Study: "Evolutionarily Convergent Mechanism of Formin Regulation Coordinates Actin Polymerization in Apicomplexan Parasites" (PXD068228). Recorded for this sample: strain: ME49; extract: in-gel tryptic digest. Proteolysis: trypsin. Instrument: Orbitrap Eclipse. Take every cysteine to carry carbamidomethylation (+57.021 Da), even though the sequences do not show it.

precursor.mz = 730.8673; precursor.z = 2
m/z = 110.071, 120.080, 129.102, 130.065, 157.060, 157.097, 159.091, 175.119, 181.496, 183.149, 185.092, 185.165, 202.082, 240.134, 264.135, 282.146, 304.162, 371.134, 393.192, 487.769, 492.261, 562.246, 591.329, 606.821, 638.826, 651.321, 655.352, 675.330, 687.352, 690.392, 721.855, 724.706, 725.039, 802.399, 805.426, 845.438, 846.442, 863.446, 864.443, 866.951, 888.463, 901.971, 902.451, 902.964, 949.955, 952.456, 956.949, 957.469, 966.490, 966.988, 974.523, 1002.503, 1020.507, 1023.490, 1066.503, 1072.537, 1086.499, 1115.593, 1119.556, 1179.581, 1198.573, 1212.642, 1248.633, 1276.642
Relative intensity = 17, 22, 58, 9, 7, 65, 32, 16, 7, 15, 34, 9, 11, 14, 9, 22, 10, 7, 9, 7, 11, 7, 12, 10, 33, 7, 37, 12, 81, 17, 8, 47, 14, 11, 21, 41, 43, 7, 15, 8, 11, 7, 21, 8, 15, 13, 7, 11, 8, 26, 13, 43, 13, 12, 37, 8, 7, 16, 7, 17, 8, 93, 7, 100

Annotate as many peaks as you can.
175.119 y1 +R; 393.192 y3 +MS; 492.261 y4 +V; 591.329 y5 +V; 690.392 y6 +V; 805.426 y7 +D; 952.456 y8 +M(+15.99); 1066.503 y9 +N; 1179.581 y10 +I; 1276.642 y11 +P; 638.826 y11++; 687.352 y12++ +P; 185.092 b2 +SP; 282.146 b3 +P; 888.463 y8-CH4SO; 1002.503 y9-CH4SO; 1115.593 y10-CH4SO; 1212.642 y11-CH4SO; 606.821 y11-CH4SO++; 655.352 y12-CH4SO++; 264.135 b3-H2O; 157.097 a2; 721.855 precursor-H2O++

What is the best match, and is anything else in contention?
#1 SPPINM(+15.99)DVVVMSR 99%

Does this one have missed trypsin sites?
Count: 0.

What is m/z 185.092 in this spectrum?
The m/z 185.092 peak is b2, meaning the first 2 residues (SP), charge 1+.

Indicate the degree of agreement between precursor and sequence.
Referenced to the computed m/z of 730.8654, the error is +2.5 ppm.